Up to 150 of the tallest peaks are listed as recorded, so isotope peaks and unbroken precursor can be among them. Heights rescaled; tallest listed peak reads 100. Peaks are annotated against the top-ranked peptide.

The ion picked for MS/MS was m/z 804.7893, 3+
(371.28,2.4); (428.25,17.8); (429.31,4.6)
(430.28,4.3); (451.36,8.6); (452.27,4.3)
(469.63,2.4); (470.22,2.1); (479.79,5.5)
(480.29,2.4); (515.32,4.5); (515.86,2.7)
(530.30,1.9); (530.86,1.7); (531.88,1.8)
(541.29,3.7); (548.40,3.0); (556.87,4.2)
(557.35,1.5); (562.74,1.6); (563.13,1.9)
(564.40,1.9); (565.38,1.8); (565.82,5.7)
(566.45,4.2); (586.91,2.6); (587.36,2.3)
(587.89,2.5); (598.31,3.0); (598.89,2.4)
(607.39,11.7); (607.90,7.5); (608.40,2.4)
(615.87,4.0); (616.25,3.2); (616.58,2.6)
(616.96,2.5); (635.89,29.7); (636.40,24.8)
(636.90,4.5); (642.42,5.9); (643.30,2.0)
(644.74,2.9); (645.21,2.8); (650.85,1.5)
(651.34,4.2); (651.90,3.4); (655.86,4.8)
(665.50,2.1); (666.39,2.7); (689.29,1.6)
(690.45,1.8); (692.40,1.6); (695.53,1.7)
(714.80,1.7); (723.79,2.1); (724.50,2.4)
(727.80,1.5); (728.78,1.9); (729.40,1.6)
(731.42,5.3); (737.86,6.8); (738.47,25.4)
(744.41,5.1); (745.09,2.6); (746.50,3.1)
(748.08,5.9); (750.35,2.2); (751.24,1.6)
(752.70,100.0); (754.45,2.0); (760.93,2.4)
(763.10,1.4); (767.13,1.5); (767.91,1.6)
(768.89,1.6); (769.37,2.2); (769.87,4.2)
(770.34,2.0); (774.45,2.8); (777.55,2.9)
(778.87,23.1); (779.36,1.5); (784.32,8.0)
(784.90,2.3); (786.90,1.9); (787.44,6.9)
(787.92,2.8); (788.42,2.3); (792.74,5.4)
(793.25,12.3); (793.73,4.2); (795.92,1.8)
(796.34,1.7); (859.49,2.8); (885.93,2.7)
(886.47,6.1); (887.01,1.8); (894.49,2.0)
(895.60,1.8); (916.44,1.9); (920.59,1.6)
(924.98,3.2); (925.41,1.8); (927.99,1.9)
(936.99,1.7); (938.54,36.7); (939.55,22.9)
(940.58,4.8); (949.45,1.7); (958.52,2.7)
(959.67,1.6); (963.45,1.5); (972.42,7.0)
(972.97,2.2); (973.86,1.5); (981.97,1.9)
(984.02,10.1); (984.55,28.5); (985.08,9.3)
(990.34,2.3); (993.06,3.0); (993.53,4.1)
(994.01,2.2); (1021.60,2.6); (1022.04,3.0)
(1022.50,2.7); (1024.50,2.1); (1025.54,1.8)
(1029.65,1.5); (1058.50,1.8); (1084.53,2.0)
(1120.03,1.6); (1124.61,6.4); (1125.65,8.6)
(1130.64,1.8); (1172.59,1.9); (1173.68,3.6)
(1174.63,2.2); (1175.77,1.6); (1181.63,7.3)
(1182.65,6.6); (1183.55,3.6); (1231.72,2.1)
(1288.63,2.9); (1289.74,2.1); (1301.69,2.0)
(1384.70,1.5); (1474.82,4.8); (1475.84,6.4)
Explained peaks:
  371.28 y3
  428.25 y4
  429.31 y4 13C
  541.29 y5
  635.89 b10-H2O 2+
  642.42 y6
  643.30 y6 13C
  746.50 b4
  859.49 b5
  938.54 y9
  939.55 y9 13C
  958.52 b6
  959.67 b6 13C
  984.02 b16-H2O 2+
  1124.61 y10
  1181.63 y11
  1182.65 y11 13C
  1231.72 b9
  1288.63 b10
  1289.74 b10 13C
  1474.82 b11
Call: [TMTpro]-AEIQIVATTGWPQATIGPVR, strong
Modified residues: a TMTpro tag on the N-terminus
Calculated mass: 2411.3497 Da
Bond coverage: 10 of 19
Protein match: Extracellular small neutral protease (KY5_0090c, A0A291Q0S3)
Species: Streptomyces formicae
Precursor neutral mass: 2411.346 Da
Order not shown by the fragments: A1-Q4, A7-T9, P12-A14, P18-R20

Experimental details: Derived from Streptomyces formicae. The sample: material: whole-cell biomass; medium: SFM agar; time: 5 days growth. The proteins were cleaved with trypsin. The peptide ions were fragmented by CID; the mass spectrometer was Orbitrap Eclipse. The fragment scans are low resolution (about ±0.5 m/z).